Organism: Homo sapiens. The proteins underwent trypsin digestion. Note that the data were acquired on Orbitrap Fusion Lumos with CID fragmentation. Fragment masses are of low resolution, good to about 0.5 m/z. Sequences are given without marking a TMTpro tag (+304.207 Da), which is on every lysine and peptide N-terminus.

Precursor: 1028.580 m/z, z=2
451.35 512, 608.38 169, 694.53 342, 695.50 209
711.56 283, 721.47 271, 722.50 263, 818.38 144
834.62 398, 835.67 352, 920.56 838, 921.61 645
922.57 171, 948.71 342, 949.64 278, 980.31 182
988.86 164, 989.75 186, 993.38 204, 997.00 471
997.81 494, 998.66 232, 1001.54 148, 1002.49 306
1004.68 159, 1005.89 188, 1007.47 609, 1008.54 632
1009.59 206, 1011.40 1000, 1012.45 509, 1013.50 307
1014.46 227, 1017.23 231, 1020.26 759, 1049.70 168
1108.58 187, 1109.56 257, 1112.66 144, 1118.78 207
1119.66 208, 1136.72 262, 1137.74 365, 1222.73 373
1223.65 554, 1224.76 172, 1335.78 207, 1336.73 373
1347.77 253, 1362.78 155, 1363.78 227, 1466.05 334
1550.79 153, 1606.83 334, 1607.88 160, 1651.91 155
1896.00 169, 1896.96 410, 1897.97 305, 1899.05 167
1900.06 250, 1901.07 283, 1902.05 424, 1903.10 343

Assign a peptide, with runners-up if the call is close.
TTTLLNTSPEGWK
Estimated probability: 0.99

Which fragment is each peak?
920.56: y_5 | 1007.47: y_6 | 451.35: y_1 | 834.62: b_5 | 1222.73: y_8 | 694.53: y_3 | 948.71: b_6 | 721.47: b_4 | 1136.72: b_8 | 1119.66: b_8-17 | 1118.78: b_8-18 | 1335.78: y_9 | 1108.58: y_7 | 608.38: b_3 | 1049.70: b_7 | 1362.78: b_10